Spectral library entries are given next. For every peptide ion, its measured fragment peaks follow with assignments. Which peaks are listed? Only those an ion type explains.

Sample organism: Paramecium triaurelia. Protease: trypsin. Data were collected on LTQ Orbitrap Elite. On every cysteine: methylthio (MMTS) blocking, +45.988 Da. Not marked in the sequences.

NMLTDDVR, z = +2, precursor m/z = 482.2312
104.052: 4 imm M
175.119: 7 y1
187.144: 1 internal LT-CO
215.139: 2 internal LT
218.095: 44 a2
229.065: 6 b2-NH3
246.090: 26 b2
257.161: 1 y2-NH3
274.187: 46 y2
332.110: 2 internal TDD
342.147: 2 b3-NH3
359.174: 11 b3
389.214: 11 y3
504.241: 12 y4
605.289: 85 y5
700.362: 7 y6-H2O
718.373: 100 y6
849.420: 7 y7
Match confidence: 99%

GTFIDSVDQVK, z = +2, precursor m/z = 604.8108
120.081: 86 imm F
131.081: 9 a2
147.113: 6 y1
246.181: 6 y2
249.125: 3 internal TF
288.134: 76 b3-H2O
306.145: 16 b3
357.212: 4 y3-NH3
374.238: 8 y3
376.185: 6 internal FID
472.241: 1 y4-NH3
489.267: 14 y4
525.778: 2 y9²⁺
534.252: 1 b5
588.338: 9 y5
595.802: 3 prec-H2O²⁺
675.368: 28 y6
772.380: 5 y7-H2O
790.394: 100 y7
885.465: 2 y8-H2O
903.479: 42 y8
1050.548: 13 y9
Match confidence: 99%